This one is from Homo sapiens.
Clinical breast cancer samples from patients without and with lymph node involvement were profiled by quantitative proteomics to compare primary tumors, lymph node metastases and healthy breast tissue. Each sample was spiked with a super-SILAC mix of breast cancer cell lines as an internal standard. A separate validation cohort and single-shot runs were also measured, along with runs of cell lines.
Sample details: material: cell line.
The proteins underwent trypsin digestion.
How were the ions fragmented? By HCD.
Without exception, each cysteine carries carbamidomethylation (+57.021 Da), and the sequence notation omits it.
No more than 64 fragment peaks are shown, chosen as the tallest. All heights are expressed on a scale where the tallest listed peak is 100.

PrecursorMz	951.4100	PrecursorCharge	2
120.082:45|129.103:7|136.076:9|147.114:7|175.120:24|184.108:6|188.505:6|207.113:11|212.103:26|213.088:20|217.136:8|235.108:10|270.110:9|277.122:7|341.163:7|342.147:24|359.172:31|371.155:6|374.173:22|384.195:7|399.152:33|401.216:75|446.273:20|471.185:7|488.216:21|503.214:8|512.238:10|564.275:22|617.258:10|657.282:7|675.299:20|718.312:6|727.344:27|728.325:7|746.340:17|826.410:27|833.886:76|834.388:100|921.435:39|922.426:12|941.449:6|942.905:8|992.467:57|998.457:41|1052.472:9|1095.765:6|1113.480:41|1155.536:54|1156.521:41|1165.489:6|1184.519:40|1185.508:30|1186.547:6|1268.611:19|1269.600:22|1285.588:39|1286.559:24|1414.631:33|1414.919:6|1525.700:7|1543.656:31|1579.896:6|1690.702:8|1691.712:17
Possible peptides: {"NPFEETADGDVYYPER": "fairly high, 90%"}
Mods: none; Calculated monoisotopic mass: 1900.8115 Da; Bond coverage: 13 of 15; Species: Homo sapiens; Precursor neutral mass: 1900.805 Da
Fragment ions:
120.082:45 imm F|129.103:7 unknown|136.076:9 imm Y|147.114:7 unknown|175.120:24 y1|184.108:6 a2|188.505:6 unknown|207.113:11 unknown|212.103:26 b2|213.088:20 unknown|217.136:8 unknown|235.108:10 unknown|270.110:9 unknown|277.122:7 unknown|341.163:7 b3-H2O|342.147:24 b3-NH3|359.172:31 b3|371.155:6 unknown|374.173:22 PFE internal|384.195:7 y3-NH3|399.152:33 unknown|401.216:75 y3|446.273:20 unknown|471.185:7 b4-NH3|488.216:21 b4|503.214:8 PFEE internal|512.238:10 unknown|564.275:22 y4|617.258:10 b5|657.282:7 unknown|675.299:20 PFEETA internal|718.312:6 b6|727.344:27 y5|728.325:7 unknown|746.340:17 unknown|826.410:27 y6|833.886:76 unknown|834.388:100 unknown|921.435:39 unknown|922.426:12 unknown|941.449:6 y7|942.905:8 precursor-NH3^2+|992.467:57 unknown|998.457:41 y8|1052.472:9 unknown|1095.765:6 unknown|1113.480:41 y9|1155.536:54 unknown|1156.521:41 unknown|1165.489:6 unknown|1184.519:40 y10|1185.508:30 unknown|1186.547:6 unknown|1268.611:19 unknown|1269.600:22 unknown|1285.588:39 y11|1286.559:24 unknown|1414.631:33 y12|1414.919:6 unknown|1525.700:7 unknown|1543.656:31 y13|1579.896:6 unknown|1690.702:8 y14|1691.712:17 unknown